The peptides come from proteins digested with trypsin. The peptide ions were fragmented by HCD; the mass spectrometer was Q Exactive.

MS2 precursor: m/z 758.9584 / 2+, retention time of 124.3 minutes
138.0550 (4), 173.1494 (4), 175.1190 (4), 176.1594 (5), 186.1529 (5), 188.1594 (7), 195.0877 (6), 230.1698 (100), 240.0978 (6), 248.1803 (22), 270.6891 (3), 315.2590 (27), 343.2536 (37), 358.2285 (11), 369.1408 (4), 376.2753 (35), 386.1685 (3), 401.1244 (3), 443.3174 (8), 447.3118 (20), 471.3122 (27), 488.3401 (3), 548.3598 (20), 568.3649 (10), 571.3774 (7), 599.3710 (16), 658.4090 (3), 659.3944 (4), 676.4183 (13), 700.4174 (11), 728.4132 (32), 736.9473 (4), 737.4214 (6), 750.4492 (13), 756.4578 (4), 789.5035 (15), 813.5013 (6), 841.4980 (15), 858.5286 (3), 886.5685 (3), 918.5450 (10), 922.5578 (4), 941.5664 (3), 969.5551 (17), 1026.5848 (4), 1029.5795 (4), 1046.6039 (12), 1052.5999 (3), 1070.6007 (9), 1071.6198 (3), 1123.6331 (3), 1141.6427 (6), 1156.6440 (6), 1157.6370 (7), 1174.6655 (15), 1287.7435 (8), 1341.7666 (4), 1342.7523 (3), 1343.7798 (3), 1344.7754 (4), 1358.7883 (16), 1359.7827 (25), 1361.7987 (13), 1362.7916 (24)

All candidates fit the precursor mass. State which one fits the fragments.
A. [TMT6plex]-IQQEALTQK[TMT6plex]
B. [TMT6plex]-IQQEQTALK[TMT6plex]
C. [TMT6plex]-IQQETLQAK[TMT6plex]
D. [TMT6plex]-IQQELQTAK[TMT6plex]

(D)
Tally of matched b and y ions: 10 for A, 10 for B, 12 for C and 16 for D.

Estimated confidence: 99%
Identified fragments: 230.1698: tag ion; 315.2590: a1; 343.2536: b1; 376.2753: y1; 386.1685: int QQE; 443.3174: a2; 447.3118: y2; 471.3122: b2; 548.3598: y3; 571.3774: a3; 599.3710: b3; 658.4090: y4-H2O; 659.3944: y4-NH3; 676.4183: y4; 700.4174: a4; 728.4132: b4; 750.4492: precursor-NH3++; 789.5035: y5; 813.5013: a5; 841.4980: b5; 918.5450: y6; 941.5664: a6; 969.5551: b6; 1029.5795: y7-NH3; 1046.6039: y7; 1052.5999: b7-H2O; 1070.6007: b7; 1123.6331: b8-H2O; 1141.6427: b8; 1156.6440: y8-H2O; 1157.6370: y8-NH3; 1174.6655: y8